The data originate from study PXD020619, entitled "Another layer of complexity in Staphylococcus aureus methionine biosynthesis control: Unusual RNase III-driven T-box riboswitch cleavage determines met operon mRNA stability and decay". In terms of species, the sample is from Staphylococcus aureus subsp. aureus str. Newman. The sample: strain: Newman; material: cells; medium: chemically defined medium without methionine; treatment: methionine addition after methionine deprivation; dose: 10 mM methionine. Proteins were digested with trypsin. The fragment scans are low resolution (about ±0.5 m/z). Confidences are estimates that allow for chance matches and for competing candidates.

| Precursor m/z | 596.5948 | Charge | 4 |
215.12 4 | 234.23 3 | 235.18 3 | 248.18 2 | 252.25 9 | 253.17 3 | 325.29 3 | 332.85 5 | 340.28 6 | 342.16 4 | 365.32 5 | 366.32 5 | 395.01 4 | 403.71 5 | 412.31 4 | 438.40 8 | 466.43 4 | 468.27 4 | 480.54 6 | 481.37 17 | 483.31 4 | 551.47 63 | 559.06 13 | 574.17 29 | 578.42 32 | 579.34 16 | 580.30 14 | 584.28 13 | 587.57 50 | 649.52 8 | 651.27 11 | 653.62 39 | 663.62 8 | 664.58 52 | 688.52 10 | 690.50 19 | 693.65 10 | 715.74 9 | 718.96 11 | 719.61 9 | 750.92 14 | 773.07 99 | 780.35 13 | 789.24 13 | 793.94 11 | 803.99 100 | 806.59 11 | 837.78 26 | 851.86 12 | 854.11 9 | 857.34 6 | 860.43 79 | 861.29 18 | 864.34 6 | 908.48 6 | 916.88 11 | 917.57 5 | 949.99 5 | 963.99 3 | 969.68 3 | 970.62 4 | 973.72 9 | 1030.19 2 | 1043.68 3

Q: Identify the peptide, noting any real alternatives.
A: IAHEILEYNK[+8.0142]GTDNLILLGIK[+8.0142]
Estimated confidence: 99%
Other candidates: nothing close

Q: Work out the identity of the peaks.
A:
- 325.29: y3 +GIK[+8.0142]
- 438.40: y4 +L
- 551.47: y5 +L
- 664.58: y6 +I
- 332.85: y6(2+)
- 651.27: y12(2+)
- 854.11: y15(2+) +EYN
- 688.52: y18(3+) +EIL
- 806.59: b7
- 969.68: b8 +Y
- 803.99: b14(2+)
- 860.43: b15(2+) +L
- 916.88: b16(2+) +I
- 973.72: b17(2+) +L
- 1030.19: b18(2+) +L
- 574.17: y11-18(2+) or b15(3+)

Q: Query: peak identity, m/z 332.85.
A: For m/z 332.85, the assignment is y6(2+): the last 6 residues (ILLGIK), charge 2+.